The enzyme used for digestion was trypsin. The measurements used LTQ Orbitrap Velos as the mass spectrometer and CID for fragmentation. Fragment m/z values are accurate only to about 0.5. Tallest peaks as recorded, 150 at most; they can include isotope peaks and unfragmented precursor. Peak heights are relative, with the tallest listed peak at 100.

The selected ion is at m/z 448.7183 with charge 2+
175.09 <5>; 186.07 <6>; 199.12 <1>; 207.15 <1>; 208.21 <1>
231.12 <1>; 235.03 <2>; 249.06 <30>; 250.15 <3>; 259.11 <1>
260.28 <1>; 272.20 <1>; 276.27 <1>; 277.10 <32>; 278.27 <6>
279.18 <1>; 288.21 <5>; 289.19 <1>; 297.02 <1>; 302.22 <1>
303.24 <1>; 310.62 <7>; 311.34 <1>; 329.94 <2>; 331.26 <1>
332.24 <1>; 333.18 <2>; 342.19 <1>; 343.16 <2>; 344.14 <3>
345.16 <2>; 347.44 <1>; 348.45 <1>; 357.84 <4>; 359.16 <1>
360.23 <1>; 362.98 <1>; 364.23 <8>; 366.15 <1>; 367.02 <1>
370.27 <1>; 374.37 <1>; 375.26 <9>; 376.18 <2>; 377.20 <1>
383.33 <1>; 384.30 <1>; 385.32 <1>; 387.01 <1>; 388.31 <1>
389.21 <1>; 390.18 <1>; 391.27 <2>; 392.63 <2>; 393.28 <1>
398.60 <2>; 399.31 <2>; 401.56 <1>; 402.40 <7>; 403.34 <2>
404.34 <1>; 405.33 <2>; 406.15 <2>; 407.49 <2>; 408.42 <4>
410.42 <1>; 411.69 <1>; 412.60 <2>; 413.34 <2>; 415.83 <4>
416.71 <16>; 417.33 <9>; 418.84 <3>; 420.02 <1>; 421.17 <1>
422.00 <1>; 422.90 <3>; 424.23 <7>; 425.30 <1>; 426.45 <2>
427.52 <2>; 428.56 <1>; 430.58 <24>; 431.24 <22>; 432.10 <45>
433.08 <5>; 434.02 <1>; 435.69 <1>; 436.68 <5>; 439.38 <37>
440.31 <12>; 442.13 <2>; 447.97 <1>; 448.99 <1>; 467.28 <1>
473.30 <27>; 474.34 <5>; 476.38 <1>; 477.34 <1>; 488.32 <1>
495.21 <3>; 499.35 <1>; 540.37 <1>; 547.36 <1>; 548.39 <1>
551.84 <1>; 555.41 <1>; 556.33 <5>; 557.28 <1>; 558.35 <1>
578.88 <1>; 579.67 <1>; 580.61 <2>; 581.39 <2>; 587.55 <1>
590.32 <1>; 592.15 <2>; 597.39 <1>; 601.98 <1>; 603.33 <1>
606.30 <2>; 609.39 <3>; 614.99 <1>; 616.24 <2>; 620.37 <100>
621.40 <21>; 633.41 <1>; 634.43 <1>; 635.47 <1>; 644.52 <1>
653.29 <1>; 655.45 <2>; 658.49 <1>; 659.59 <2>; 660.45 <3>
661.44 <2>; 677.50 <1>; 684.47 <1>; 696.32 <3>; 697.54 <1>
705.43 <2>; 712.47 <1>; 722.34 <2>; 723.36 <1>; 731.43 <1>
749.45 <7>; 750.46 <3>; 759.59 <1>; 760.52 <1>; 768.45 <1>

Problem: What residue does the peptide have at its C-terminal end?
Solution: Arginine, i.e. R.

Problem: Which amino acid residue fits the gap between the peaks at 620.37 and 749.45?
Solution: The gap is 129.08, which matches glutamate (E), residue mass 129.04.

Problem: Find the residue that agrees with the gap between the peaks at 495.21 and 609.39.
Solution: Measured gap 114.18 versus residue mass 114.04: a match to asparagine (N).

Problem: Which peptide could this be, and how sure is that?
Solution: {"FEM[Oxidation]ANIR": "almost certain"}

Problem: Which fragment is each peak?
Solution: 175.09 [y1 +R], 288.21 [y2 +I], 402.40 [y3 +N], 473.30 [y4 +A], 620.37 [y5 +M[Oxidation]], 749.45 [y6 +E], 375.26 [y6++], 277.10 [b2 +FE], 424.23 [b3 +M[Oxidation]], 495.21 [b4 +A], 609.39 [b5 +N], 722.34 [b6 +I], 406.15 [b3-H2O], 592.15 [b5-NH3], 249.06 [a2], 439.38 [precursor-H2O++], 403.34 [y3 iso1], 425.30 [b3 iso1], 474.34 [y4 iso1], 621.40 [y5 iso1], 723.36 [b6 iso1], 750.46 [y6 iso1]